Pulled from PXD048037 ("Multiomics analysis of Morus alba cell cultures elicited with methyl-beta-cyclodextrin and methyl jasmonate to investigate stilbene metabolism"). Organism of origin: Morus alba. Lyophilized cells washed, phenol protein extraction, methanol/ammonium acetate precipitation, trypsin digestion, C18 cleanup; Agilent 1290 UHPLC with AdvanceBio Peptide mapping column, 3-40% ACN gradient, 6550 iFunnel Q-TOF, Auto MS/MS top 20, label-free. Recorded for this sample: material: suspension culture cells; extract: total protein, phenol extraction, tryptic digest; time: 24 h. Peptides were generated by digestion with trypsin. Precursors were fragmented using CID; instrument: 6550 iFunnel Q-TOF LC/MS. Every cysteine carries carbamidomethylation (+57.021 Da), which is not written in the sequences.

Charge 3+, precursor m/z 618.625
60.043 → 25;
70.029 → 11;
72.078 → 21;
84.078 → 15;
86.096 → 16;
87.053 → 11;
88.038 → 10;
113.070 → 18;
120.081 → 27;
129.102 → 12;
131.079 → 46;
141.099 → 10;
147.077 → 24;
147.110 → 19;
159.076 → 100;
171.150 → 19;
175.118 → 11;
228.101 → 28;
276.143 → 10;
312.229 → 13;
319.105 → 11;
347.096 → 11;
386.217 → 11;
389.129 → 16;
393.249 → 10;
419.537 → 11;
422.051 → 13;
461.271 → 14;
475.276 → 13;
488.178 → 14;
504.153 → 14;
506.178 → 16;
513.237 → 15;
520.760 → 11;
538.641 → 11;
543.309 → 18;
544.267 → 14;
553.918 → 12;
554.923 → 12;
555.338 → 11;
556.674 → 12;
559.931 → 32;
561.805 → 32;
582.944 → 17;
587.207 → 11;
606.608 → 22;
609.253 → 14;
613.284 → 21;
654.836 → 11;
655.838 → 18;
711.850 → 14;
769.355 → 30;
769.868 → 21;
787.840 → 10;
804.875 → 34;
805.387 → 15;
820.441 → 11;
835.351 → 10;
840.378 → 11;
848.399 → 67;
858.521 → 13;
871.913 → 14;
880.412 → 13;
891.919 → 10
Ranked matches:
  ASSADDDLKAWDADFVK - confident
Modified residues: none
Calculated monoisotopic mass: 1852.8479 Da
Share of listed intensity explained: 43%
Backbone bonds with an ion: 8 of 16
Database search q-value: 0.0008
Precursor neutral mass: 1852.853 Da
Identified fragments: imm. V = 72.078; imm. L/I = 86.096; imm. D = 88.038; imm. F = 120.081; y1-H2O = 129.102; a2 = 131.079; y1 = 147.110; b2 = 159.076; b3-H2O = 228.101; internal KAW = 386.217; internal SADD = 389.129; y3 = 393.249; internal WDAD = 488.178; y12++ = 711.850; y13++ = 769.355; y14++ = 804.875; y15++ = 848.399; y7 = 880.412; y16++ = 891.919